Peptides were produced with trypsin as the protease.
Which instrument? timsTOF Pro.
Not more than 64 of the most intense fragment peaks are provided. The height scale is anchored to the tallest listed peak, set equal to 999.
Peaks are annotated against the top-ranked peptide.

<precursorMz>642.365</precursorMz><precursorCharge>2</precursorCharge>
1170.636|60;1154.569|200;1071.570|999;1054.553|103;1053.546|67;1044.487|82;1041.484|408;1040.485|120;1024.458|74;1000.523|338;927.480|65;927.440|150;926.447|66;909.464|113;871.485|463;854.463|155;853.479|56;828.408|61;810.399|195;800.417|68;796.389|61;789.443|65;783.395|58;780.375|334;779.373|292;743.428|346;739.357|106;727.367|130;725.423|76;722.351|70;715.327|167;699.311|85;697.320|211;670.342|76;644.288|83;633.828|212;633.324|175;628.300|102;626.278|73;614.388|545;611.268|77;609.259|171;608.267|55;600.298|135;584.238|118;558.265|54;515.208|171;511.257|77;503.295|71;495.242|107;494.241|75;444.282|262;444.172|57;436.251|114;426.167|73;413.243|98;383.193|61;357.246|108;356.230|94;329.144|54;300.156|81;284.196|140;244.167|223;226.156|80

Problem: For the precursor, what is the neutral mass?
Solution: The expression (m/z − 1.00728) × 2 evaluates to 1282.715 Da.

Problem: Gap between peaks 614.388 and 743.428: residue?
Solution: The spacing of 129.040 matches glutamate (E), whose residue mass is 129.043.

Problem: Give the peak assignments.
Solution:
  244.17 y(2) +PK
  357.25 y(3) +I
  444.28 y(4) +S
  614.39 y(6) +GI
  743.43 y(7) +E
  871.49 y(8) +Q
  436.25 y(8)++
  1000.52 y(9) +E
  1071.57 y(10) +A
  1170.64 y(11) +V
  284.20 b(3) +LVA
  413.24 b(4) +E
  670.34 b(6) +QE
  727.37 b(7) +G
  927.48 b(9) +IS
  226.16 y(2)-H2O
  725.42 y(7)-H2O
  853.48 y(8)-H2O
  854.46 y(8)-NH3
  1053.55 y(10)-H2O
  1054.55 y(10)-NH3
  909.46 b(9)-H2O
  300.16 VAE internal
  329.14 AEQ internal
  444.17 EQEG internal

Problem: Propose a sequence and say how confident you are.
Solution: {"LVAEQEGISIPK": "confident"}